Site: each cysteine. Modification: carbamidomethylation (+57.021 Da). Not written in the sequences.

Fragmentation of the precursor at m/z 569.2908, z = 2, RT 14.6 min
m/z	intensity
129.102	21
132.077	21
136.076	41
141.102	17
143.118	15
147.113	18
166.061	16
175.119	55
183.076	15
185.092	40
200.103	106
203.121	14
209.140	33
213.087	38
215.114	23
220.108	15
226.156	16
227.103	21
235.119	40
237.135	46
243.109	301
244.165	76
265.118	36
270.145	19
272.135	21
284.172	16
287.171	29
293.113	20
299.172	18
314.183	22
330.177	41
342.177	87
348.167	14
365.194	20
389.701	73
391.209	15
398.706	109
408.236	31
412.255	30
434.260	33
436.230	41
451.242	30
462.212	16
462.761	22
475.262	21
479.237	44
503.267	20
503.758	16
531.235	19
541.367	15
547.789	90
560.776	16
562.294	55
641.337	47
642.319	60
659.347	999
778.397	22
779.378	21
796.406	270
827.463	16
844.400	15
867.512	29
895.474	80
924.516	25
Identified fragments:
m/z 175.119: y1 +R
m/z 475.262: y4 +SVN
m/z 562.294: y5 +S
m/z 659.347: y6 +P
m/z 330.177: y6++
m/z 796.406: y7 +H
m/z 398.706: y7++
m/z 895.474: y8 +V
m/z 243.109: b2 +[Carbamyl]-AQ
m/z 342.177: b3 +V
m/z 479.237: b4 +H
m/z 272.135: y2-NH3
m/z 641.337: y6-H2O
m/z 642.319: y6-NH3
m/z 778.397: y7-H2O
m/z 779.378: y7-NH3
m/z 389.701: y7-H2O++
m/z 503.267: y9-H2O++
m/z 503.758: y9-NH3++
m/z 462.212: b4-NH3
m/z 215.114: a2
m/z 314.183: a3
m/z 451.242: a4
m/z 560.776: precursor-NH3++
m/z 185.092: PS internal
m/z 209.140: VH-CO internal
m/z 235.119: HP internal
m/z 237.135: VH internal
m/z 365.194: QVH internal
Sequence: [Carbamyl]-AQVHPSSVNR
ID confidence: secure, 99%
PTMs: carbamylation on the N-terminus | Theoretical neutral mass: 1136.5687 Da | Bonds covered: 6 of 9 | Source protein: ATP-dependent RNA helicase DHX29 (DHX29, Q7Z478) | Position in protein: 1254-1263 | Neutral mass: 1136.567 Da | Residues whose order the peaks leave open: A1-Q2, S7-N9

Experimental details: The sample was sourced from Homo sapiens. Sample details: clinical group: histologically normal; time: adult; material: CD4+ T cells; extract: basic reversed-phase peptide fractionation; method: basic reversed-phase fractionation, LTQ Orbitrap Elite; fraction: 09. Digest: trypsin. Fragmentation mode: HCD.